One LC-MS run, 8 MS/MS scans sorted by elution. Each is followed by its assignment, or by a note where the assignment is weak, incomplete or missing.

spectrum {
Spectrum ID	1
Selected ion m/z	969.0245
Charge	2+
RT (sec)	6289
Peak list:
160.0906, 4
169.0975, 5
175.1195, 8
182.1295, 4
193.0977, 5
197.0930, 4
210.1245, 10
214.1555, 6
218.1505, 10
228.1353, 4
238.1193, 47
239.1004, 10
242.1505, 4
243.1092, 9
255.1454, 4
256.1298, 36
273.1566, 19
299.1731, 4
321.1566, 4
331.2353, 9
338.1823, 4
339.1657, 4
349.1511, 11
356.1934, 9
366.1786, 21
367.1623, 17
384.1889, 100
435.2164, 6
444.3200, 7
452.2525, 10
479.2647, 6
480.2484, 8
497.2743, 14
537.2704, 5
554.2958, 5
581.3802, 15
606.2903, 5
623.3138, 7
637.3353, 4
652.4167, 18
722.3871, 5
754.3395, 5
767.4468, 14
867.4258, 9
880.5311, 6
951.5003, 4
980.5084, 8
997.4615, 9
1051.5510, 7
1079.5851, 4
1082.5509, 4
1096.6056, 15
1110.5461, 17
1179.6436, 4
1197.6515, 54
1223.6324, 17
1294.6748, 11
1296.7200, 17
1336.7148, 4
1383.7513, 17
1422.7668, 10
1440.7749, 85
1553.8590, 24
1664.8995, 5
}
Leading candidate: unknown

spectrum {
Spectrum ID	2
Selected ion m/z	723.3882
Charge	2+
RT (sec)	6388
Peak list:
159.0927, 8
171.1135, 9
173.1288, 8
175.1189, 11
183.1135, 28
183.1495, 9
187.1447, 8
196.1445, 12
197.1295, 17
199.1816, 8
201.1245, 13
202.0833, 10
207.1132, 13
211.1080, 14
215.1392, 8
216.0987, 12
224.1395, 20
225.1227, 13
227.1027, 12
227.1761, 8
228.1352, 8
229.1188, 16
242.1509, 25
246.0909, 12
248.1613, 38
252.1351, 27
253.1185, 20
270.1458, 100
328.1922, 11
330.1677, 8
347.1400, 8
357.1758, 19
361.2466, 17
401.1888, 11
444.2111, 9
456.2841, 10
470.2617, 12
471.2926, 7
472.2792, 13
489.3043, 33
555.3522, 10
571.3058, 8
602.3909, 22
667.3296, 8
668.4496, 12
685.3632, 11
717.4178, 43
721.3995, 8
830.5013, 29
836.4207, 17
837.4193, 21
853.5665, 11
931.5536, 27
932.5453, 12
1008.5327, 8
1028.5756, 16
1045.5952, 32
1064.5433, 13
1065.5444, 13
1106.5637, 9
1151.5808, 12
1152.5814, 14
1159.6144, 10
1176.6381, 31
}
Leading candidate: [Acetyl]-INMNTIDIQITK - moderate, 75%
Fragment ions: 248.1613 [y2] | 361.2466 [y3] | 489.3043 [y4] | 602.3909 [y5] | 717.4178 [y6] | 830.5013 [y7] | 931.5536 [y8] | 1045.5952 [y9] | 1176.6381 [y10] | 270.1458 [b2] | 401.1888 [b3] | 471.2926 [y4-H2O] | 472.2792 [y4-NH3] | 1028.5756 [y9-NH3] | 1159.6144 [y10-NH3] | 252.1351 [b2-H2O] | 253.1185 [b2-NH3] | 242.1509 [a2] | 187.1447 [int TI-CO] | 197.1295 [int TI-H2O] | 201.1245 [int ID-CO] | 215.1392 [int TI] | 216.0987 [int NT] | 229.1188 [int ID] | 246.0909 [int NM] | 330.1677 [int TID] | 347.1400 [int MNT] | 357.1758 [int DIQ] | 444.2111 [int NTID] | 456.2841 [int IQIT] | 470.2617 [int IDIQ]

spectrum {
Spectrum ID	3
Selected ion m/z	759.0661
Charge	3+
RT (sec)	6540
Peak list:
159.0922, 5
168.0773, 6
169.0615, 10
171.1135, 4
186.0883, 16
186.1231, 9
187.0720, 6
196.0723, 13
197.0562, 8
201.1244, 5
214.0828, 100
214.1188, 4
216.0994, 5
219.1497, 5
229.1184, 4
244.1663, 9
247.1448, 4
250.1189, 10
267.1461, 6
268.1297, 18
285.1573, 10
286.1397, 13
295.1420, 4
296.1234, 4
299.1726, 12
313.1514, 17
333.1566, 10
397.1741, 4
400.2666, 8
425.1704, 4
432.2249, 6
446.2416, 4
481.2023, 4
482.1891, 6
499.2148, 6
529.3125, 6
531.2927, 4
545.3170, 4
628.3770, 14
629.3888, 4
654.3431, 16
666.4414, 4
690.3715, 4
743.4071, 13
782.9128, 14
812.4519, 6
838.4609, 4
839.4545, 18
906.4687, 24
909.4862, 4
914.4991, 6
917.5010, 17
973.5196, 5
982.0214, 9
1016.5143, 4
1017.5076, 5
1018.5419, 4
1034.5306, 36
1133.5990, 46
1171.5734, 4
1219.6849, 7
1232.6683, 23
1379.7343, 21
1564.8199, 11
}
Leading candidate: [Acetyl]-GNVEGVLGQFVVQYDVERPK - low, 60%
Fragment ions: 244.1663 [y2] | 400.2666 [y3] | 529.3125 [y4] | 628.3770 [y5] | 743.4071 [y6] | 906.4687 [y7] | 1034.5306 [y8] | 1133.5990 [y9] | 1232.6683 [y10] | 1379.7343 [y11] | 690.3715 [y11++] | 1564.8199 [y13] | 782.9128 [y13++] | 839.4545 [y14++] | 917.5010 [y16++] | 982.0214 [y17++] | 214.0828 [b2] | 313.1514 [b3] | 499.2148 [b5] | 1016.5143 [b18++] | 1017.5076 [y8-NH3] | 196.0723 [b2-H2O] | 197.0562 [b2-NH3] | 295.1420 [b3-H2O] | 296.1234 [b3-NH3] | 425.1704 [b4-NH3] | 481.2023 [b5-H2O] | 482.1891 [b5-NH3] | 186.0883 [a2] | 285.1573 [a3] | 169.0615 [int EG-H2O] | 171.1135 [int LG] | 186.1231 [int NV-CO] | 187.0720 [int EG] | 201.1244 [int VE-CO] | 214.1188 [int NV] | 219.1497 [int FV-CO] | 229.1184 [int VE] | 247.1448 [int FV] | 268.1297 [int VEG-H2O] | 286.1397 [int VEG] | 299.1726 [int LGQ] | 333.1566 [int GQF] | 432.2249 [int GQFV] | 446.2416 [int LGQF]

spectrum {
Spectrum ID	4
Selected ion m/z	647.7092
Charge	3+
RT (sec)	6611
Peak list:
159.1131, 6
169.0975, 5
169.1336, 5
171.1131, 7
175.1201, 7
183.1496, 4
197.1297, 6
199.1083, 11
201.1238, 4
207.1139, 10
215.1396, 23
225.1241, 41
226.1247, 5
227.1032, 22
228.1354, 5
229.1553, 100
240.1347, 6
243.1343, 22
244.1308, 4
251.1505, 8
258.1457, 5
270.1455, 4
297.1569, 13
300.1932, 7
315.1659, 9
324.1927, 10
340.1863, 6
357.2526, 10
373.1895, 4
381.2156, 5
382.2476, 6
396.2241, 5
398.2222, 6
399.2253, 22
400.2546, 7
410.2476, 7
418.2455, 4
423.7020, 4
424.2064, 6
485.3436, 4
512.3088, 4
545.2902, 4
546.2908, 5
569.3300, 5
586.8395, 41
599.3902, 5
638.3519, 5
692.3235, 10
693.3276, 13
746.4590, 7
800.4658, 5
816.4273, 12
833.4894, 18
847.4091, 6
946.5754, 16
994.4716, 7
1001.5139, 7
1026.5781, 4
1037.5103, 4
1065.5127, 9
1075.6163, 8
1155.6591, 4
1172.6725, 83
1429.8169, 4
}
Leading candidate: [Acetyl]-LSVGLGSIPELSFNKPIK - high, 90%
Calculated mass: 1940.0983 Da
Mass error: +3.9 ppm
Cleavages seen: 13 of 17
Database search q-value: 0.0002
Fragment ions: 357.2526 [y3] | 485.3436 [y4] | 599.3902 [y5] | 746.4590 [y6] | 833.4894 [y7] | 946.5754 [y8] | 1075.6163 [y9] | 1172.6725 [y10] | 586.8395 [y10++] | 1429.8169 [y13] | 800.4658 [y15++] | 243.1343 [b2] | 399.2253 [b4] | 512.3088 [b5] | 569.3300 [b6] | 1155.6591 [y10-NH3] | 225.1241 [b2-H2O] | 324.1927 [b3-H2O] | 381.2156 [b4-H2O] | 638.3519 [b7-H2O] | 215.1396 [a2] | 171.1131 [int GL] | 199.1083 [int PE-CO] | 201.1238 [int SI] | 227.1032 [int PE] | 228.1354 [int GLG] | 240.1347 [int LGS-H2O] | 244.1308 [int SVG] | 258.1457 [int LGS] | 315.1659 [int GLGS] | 340.1863 [int IPE] | 226.1247 [b2-H2O 13C]

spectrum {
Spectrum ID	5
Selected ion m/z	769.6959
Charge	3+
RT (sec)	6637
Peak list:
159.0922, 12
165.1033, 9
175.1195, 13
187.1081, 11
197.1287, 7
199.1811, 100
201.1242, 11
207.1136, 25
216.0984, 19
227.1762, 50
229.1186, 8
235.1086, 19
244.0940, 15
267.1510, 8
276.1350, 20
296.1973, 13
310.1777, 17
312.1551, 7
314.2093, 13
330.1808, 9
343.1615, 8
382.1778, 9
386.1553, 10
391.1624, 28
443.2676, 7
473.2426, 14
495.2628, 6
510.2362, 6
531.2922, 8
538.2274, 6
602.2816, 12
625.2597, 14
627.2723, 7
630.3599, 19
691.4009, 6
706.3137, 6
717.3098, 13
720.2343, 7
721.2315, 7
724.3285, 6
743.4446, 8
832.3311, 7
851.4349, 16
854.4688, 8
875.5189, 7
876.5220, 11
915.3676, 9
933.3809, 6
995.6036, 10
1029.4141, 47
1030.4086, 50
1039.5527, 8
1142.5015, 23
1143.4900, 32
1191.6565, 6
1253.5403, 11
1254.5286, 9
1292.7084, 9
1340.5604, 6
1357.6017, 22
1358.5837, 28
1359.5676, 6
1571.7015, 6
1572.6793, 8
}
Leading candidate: ILSFFQDVSQLNT[Dehydrated]DDEYYK - moderate, 75%; else ILSFFQDVSQLNTD[Dehydrated]DEYYK - very low, 10%
Fragment ions (top candidate): 310.1777 [y2] | 473.2426 [y3] | 602.2816 [y4] | 717.3098 [y5] | 832.3311 [y6] | 915.3676 [y7] | 1029.4141 [y8] | 1142.5015 [y9] | 1357.6017 [y11] | 1571.7015 [y13] | 227.1762 [b2] | 314.2093 [b3] | 851.4349 [b7] | 1253.5403 [y10-NH3] | 627.2723 [y10-NH3++] | 1340.5604 [y11-NH3] | 296.1973 [b3-H2O] | 443.2676 [b4-H2O] | 199.1811 [a2] | 187.1081 [int VS] | 201.1242 [int LS] | 207.1136 [int SF-CO] | 216.0984 [int SQ] | 235.1086 [int SF] | 244.0940 [int QD] | 276.1350 [int FQ] | 343.1615 [int QDV] | 382.1778 [int SFF] | 391.1624 [int FQD] | 495.2628 [int LSFF] | 510.2362 [int SFFQ] | 538.2274 [int FFQD] | 1030.4086 [y8 13C]

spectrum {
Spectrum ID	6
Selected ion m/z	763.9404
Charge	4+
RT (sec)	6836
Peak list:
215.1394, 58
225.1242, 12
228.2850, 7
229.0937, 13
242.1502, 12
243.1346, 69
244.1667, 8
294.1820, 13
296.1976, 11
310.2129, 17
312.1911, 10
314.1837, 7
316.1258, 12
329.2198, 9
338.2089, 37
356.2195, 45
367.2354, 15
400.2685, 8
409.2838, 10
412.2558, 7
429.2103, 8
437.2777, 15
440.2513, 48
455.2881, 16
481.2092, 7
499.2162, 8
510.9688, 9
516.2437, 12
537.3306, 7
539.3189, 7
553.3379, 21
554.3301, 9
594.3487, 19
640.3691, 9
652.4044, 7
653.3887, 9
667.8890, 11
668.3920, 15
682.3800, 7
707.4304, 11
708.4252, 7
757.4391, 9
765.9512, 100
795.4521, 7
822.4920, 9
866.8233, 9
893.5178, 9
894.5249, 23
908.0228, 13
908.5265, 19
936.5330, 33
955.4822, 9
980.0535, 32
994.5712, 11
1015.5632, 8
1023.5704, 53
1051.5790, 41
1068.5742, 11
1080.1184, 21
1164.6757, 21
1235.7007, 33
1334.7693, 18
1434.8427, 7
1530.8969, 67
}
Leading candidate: ELIVPTLQLSSGGNIPVVALGTWLGHRPK - very high, 99%
Calculated mass: 3051.7233 Da
Mass error: +3.0 ppm
Cleavages seen: 22 of 28
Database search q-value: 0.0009
Cleavage: one end was not made by the enzyme
Fragment ions: 244.1667 [y2] | 400.2685 [y3] | 537.3306 [y4] | 594.3487 [y5] | 707.4304 [y6] | 893.5178 [y7] | 994.5712 [y8] | 1051.5790 [y9] | 1164.6757 [y10] | 1235.7007 [y11] | 1334.7693 [y12] | 667.8890 [y12++] | 1530.8969 [y14] | 765.9512 [y14++] | 510.9688 [y14+++] | 822.4920 [y15++] | 908.0228 [y17++] | 936.5330 [y18++] | 980.0535 [y19++] | 1023.5704 [y20++] | 1080.1184 [y21++] | 866.8233 [y25+++] | 243.1346 [b2] | 356.2195 [b3] | 455.2881 [b4] | 653.3887 [b6] | 894.5249 [b8] | 708.4252 [y13-H2O++] | 757.4391 [y14-NH3++] | 225.1242 [b2-H2O] | 338.2089 [b3-H2O] | 437.2777 [b4-H2O] | 215.1394 [a2] | 229.0937 [int GGN] | 242.1502 [int LQ] | 294.1820 [int PTL-H2O] | 296.1976 [int PVV] | 310.2129 [int IVP] | 312.1911 [int PTL] | 316.1258 [int SGGN] | 367.2354 [int PVVA] | 409.2838 [int IPVV] | 440.2513 [int PTLQ] | 553.3379 [int PTLQL] | 640.3691 [int PTLQLS] | 668.3920 [y12++ 13C] | 908.5265 [y17++ 13C]

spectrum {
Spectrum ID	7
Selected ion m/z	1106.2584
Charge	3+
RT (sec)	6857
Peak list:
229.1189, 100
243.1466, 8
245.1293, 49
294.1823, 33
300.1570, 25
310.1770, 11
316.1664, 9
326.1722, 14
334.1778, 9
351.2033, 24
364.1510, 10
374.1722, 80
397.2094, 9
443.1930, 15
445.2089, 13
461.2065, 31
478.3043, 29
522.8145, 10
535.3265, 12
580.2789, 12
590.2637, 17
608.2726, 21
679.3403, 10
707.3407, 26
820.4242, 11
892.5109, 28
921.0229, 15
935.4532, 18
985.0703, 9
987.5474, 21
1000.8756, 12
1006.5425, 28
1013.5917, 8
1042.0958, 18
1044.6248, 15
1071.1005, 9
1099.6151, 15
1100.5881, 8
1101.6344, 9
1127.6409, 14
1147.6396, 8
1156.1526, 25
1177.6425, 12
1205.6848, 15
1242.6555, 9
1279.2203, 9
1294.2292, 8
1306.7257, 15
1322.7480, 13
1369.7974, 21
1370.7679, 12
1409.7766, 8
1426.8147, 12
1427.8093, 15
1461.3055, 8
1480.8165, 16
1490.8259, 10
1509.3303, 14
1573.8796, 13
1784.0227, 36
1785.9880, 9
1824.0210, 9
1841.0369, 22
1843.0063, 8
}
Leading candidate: DLAPFESFVLDNK[Carbamidomethyl]PLGFPLDRPVVDALFK - moderate, 65%
Fragment ions: 294.1823 [y2] | 478.3043 [y4] | 1044.6248 [y9] | 522.8145 [y9++] | 1369.7974 [y12] | 1573.8796 [y14] | 1784.0227 [y16] | 892.5109 [y16++] | 985.0703 [y17++] | 1042.0958 [y18++] | 1099.6151 [y19++] | 1156.1526 [y20++] | 1205.6848 [y21++] | 1279.2203 [y22++] | 1322.7480 [y23++] | 1509.3303 [y26++] | 1006.5425 [y26+++] | 229.1189 [b2] | 300.1570 [b3] | 397.2094 [b4] | 1147.6396 [y20-NH3++] | 1100.5881 [precursor-NH3+++] | 316.1664 [int APF] | 326.1722 [int PLD] | 334.1778 [int SFV] | 364.1510 [int FES] | 374.1722 [int PFE] | 445.2089 [int APFE] | 461.2065 [int PFES] | 608.2726 [int PFESF] | 707.3407 [int PFESFV]

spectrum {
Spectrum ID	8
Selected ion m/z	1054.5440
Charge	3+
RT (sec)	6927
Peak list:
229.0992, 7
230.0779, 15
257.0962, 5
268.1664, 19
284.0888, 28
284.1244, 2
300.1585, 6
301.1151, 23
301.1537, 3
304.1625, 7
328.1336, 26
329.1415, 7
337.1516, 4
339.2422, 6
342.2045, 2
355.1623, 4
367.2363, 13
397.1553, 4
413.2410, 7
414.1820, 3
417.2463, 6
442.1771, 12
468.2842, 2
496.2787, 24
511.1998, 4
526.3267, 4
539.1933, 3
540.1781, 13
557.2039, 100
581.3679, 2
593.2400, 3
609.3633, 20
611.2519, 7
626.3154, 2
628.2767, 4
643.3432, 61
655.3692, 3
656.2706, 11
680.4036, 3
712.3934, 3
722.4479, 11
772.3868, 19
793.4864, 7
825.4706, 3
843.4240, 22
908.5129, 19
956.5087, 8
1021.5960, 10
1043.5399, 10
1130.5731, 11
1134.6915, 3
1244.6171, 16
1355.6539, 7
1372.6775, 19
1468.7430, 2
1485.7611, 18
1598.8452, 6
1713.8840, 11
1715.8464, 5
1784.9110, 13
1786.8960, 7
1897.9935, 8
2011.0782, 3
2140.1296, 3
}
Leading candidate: C[Pyro-carbamidomethyl]LANDVPVAVEILADIIQNSSLAEPEIER - moderate, 75%
Fragment ions: 304.1625 [y2] | 417.2463 [y3] | 643.3432 [y5] | 772.3868 [y6] | 843.4240 [y7] | 956.5087 [y8] | 1043.5399 [y9] | 1130.5731 [y10] | 1244.6171 [y11] | 1372.6775 [y12] | 1485.7611 [y13] | 1598.8452 [y14] | 1713.8840 [y15] | 1784.9110 [y16] | 1897.9935 [y17] | 2011.0782 [y18] | 2140.1296 [y19] | 257.0962 [b2] | 328.1336 [b3] | 442.1771 [b4] | 557.2039 [b5] | 656.2706 [b6] | 626.3154 [y5-NH3] | 1355.6539 [y12-NH3] | 1468.7430 [y13-NH3] | 539.1933 [b5-H2O] | 540.1781 [b5-NH3] | 229.0992 [a2] | 414.1820 [a4] | 628.2767 [a6] | 230.0779 [int ND] | 268.1664 [int PVA] | 300.1585 [int AVE] | 301.1151 [int AND] | 342.2045 [int VEI] | 367.2363 [int VPVA] | 413.2410 [int AVEI] | 496.2787 [int PVAVE] | 609.3633 [int PVAVEI]

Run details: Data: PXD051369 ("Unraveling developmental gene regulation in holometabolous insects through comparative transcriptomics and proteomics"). Species: Bombyx mori. Recorded for this sample: material: whole animal; time: pupa, day 3 post-pupation; stage: pupa. Enzyme: trypsin. Fragmentation by HCD; spectra measured on Orbitrap Exploris 480.